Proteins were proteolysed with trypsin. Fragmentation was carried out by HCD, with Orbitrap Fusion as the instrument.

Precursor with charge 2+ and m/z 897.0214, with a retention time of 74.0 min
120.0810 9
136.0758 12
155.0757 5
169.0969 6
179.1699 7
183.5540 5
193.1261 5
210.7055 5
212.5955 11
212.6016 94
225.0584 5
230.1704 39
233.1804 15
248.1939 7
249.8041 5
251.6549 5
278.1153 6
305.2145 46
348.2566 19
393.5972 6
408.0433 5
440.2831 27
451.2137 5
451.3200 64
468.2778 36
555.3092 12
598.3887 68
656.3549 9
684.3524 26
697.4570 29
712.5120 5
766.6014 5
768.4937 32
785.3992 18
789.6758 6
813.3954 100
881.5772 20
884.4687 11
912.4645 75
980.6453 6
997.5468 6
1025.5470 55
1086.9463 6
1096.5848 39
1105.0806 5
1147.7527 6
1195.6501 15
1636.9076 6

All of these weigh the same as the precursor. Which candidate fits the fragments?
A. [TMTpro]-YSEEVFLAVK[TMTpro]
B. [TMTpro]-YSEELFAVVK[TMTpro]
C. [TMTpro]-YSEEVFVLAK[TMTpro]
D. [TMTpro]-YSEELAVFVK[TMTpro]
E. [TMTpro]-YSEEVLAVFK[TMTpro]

Candidate E, [TMTpro]-YSEEVLAVFK[TMTpro].

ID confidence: very strong
Annotation: 120.0810 = imm(F), 136.0758 = imm(Y), 305.2145 = cleaved tag, 440.2831 = a1, 451.3200 = y1, 468.2778 = b1, 555.3092 = b2, 598.3887 = y2, 656.3549 = a3, 684.3524 = b3, 697.4570 = y3, 768.4937 = y4, 785.3992 = a4, 813.3954 = b4, 881.5772 = y5, 884.4687 = a5, 912.4645 = b5, 980.6453 = y6, 997.5468 = a6, 1025.5470 = b6, 1096.5848 = b7, 1195.6501 = b8